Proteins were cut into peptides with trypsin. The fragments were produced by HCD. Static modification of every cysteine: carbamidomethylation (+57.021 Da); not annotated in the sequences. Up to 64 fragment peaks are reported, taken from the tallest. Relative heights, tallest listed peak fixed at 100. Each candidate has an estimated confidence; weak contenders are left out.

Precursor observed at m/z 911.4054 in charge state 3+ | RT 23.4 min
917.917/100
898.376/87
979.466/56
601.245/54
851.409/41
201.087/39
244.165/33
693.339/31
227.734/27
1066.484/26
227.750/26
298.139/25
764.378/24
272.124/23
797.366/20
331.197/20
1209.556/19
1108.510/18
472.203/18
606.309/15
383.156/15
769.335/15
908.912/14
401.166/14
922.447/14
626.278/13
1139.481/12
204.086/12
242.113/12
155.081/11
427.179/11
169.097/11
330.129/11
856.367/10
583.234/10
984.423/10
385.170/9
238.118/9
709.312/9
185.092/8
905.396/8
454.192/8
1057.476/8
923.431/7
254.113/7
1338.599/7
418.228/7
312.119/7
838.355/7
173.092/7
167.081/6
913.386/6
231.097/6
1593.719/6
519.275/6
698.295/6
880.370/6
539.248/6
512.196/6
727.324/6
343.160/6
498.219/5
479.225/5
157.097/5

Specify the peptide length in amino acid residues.
It contains 29 residues.

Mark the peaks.
244.17 -> y2 +PK | 331.20 -> y3 +S | 418.23 -> y4 +S | 519.28 -> y5 +T | 606.31 -> y6 +S | 693.34 -> y7 +S | 764.38 -> y8 +A | 851.41 -> y9 +S | 922.45 -> y10 +A | 979.47 -> y11 +G | 1108.51 -> y12 +E | 1209.56 -> y13 +T | 1338.60 -> y14 +E | 1593.72 -> y17 +PSA | 797.37 -> y17++ | 917.92 -> y20++ +PGS | 1066.48 -> y23++ +PAE | 201.09 -> b2 +EA | 272.12 -> b3 +A | 401.17 -> b4 +E | 472.20 -> b5 +A | 601.25 -> b6 +E | 698.30 -> b7 +P | 769.34 -> b8 +A | 898.38 -> b9 +E | 1139.48 -> b12 +PGS | 157.10 -> y3-H2O++ | 908.91 -> y20-H2O++ | 1057.48 -> y23-H2O++ | 254.11 -> b3-H2O | 383.16 -> b4-H2O | 454.19 -> b5-H2O | 583.23 -> b6-H2O | 880.37 -> b9-H2O | 173.09 -> a2 | 905.40 -> precursor-H2O+++ | 155.08 -> internal PG | 167.08 -> internal SP-H2O | 169.10 -> internal PA | 185.09 -> internal SP | 231.10 -> internal ET | 242.11 -> internal PGS | 298.14 -> internal AEP | 312.12 -> internal EAE-H2O | 330.13 -> internal EAE | 343.16 -> internal AAEA | 385.17 -> internal PSAE | 427.18 -> internal EAEP | 539.25 -> internal PAEPGS

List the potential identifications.
EAAEAEPAEPGSPSAETEGASASSTSSPK (confident)

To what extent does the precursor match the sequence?
The calculated m/z equals 911.4054; accordingly, the error equals 0.0 ppm.

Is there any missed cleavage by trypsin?
The peptide contains none.